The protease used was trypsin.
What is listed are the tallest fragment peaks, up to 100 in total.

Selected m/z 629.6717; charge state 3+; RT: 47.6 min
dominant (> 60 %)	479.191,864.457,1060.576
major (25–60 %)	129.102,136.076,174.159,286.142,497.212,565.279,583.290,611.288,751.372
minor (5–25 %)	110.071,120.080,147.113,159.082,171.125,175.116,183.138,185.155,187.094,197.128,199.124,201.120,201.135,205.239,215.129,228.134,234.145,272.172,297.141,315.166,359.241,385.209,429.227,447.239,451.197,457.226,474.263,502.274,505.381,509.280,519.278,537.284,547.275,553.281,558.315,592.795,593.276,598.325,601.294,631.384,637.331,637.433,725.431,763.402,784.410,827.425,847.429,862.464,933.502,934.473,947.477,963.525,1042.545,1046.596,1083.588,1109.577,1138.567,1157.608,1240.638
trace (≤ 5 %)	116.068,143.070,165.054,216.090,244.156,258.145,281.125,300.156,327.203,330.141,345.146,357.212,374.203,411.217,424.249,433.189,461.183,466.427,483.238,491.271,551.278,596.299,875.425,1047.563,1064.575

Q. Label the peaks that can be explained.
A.
175.116 y1
359.241 y3
474.263 y4
637.331 y5
751.372 y6
864.457 y7
963.525 y8
1060.576 y9
286.142 b3
385.209 b4
827.425 b8
847.429 y7-NH3
258.145 a3
357.212 a4
300.156 internal-DAL
315.166 internal-LNS
327.203 internal-VLN
330.141 internal-NSQ
136.076 Imm-Y

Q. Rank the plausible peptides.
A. ADVVLNSQPVLNYDALR, probability 99%

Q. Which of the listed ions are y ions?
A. y1, y3, y4, y5, y6, y7, y8 and y9.

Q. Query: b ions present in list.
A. b3, b4 and b8.